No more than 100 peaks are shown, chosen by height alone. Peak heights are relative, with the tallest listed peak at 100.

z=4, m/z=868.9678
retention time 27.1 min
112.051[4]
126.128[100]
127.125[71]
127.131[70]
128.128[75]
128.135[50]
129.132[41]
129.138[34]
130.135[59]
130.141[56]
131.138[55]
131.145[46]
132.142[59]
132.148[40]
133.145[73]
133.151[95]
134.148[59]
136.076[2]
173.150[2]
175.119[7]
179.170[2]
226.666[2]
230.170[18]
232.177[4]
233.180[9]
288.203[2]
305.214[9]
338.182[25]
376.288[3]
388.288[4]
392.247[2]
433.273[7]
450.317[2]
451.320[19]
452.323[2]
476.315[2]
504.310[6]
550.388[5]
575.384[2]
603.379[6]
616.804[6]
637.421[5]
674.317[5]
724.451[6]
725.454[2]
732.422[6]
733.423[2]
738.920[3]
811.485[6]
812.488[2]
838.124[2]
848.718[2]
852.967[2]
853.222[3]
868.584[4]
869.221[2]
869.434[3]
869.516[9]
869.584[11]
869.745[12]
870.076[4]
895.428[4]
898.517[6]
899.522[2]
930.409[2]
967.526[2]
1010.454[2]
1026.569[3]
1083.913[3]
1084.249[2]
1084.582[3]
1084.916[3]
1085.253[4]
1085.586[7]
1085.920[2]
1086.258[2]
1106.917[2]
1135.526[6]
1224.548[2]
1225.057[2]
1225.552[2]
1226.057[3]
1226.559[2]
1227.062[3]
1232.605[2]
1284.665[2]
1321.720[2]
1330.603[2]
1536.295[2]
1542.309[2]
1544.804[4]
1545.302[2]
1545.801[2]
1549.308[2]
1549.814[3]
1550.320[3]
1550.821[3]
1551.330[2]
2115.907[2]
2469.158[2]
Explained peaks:
tag reporter: 126.128
tag reporter: 127.125
tag reporter: 127.131
tag reporter: 128.128
tag reporter: 128.135
tag reporter: 129.132
tag reporter: 129.138
tag reporter: 130.135
tag reporter: 130.141
tag reporter: 131.138
tag reporter: 131.145
tag reporter: 132.142
tag reporter: 132.148
tag reporter: 133.145
tag reporter: 133.151
tag reporter: 134.148
cleaved tag: 305.214
b1: 433.273
y1: 451.320
y1 M+1: 452.323
a2: 476.315
b2: 504.310
y2: 550.388
a3: 575.384
b3: 603.379
y3: 637.421
y4: 724.451
y4 M+1: 725.454
b4: 732.422
b4 M+1: 733.423
y5: 811.485
y5 M+1: 812.488
p-CH4SO++++: 852.967
p-CH4SO++++ M+1: 853.222
y6: 898.517
y6 M+1: 899.522
y7: 1026.569
y9: 1284.665
Top hit: (+304.21)-QAVEM(+15.99)K(+304.21)NDK(+304.21)SEEEQSSSSVK(+304.21), firm
Modified residues: a TMTpro tag on the N-terminus, oxidation on M5, a TMTpro tag on K6, a TMTpro tag on K9 and a TMTpro tag on K20 | Elemental formula: C121[13C]28H250N30[15N]8O52S | Calculated monoisotopic mass: 3471.8509 Da | Precursor mass error: -2.5 ppm | Explained intensity: 82% | Protein: Heterogeneous nuclear ribonucleoproteins C1/C2 (HNRNPC, P07910) | Taxon: Homo sapiens | Observed mass: 3471.842 Da | Order taken from the database: M5-E11

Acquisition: This one is from Homo sapiens. The sample: strain: LNCaP; material: nuclear lysate. Proteins were proteolysed with trypsin. Instrument: Orbitrap Exploris 480; fragmentation: HCD.